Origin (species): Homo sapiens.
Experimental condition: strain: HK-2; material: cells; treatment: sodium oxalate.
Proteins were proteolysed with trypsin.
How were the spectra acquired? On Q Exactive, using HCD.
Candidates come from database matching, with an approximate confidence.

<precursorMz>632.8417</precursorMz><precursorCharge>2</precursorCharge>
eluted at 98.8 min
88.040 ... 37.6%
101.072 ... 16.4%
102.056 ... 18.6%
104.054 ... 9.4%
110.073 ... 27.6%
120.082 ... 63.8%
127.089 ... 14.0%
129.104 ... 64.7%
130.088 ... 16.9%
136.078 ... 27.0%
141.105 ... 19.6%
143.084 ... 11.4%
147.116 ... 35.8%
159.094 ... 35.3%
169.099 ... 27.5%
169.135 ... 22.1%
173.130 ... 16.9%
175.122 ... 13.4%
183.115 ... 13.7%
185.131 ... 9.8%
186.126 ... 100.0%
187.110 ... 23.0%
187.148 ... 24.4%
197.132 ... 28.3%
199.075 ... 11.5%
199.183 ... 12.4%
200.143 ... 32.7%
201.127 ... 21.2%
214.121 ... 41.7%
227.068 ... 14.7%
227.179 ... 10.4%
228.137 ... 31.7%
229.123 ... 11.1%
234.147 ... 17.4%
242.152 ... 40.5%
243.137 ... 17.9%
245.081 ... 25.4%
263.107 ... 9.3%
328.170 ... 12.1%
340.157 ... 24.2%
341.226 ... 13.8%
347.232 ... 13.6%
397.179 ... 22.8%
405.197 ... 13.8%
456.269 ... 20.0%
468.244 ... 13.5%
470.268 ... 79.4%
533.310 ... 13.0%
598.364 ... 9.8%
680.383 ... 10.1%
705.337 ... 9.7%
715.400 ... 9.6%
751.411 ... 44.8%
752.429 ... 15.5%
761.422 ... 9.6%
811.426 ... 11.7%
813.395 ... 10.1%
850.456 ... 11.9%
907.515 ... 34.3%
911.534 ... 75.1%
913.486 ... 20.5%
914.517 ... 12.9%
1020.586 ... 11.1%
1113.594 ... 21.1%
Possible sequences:
1. EDLGVAFWISK - 99%
PTMs: none | Molecular formula: C60H89N13O17 | Calculated mass: 1263.6499 Da | Precursor error: +14.9 ppm | Intensity explained: 36% | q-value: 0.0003 | From protein: Heterogeneous nuclear ribonucleoprotein U-like protein 2 (HNRNPUL2, Q1KMD3) | Protein positions: 381-391 | Taxon: Homo sapiens | Precursor neutral mass: 1263.669 Da | Termini: one end was not made by the enzyme
Fragment annotation: immonium D at 88.040, a1 at 102.056, immonium F at 120.082, y1-H2O at 129.104, y1-NH3 at 130.088, y1 at 147.116, immonium W at 159.094, b2-H2O at 227.068, int(GVA) at 228.137, y2 at 234.147, b2 at 245.081, b3-H2O at 340.157, y3 at 347.232, b4-H2O at 397.179, int(AFW) at 405.197, y4 at 533.310, y5 at 680.383, y6 at 751.411, y8 at 907.515, y9 at 1020.586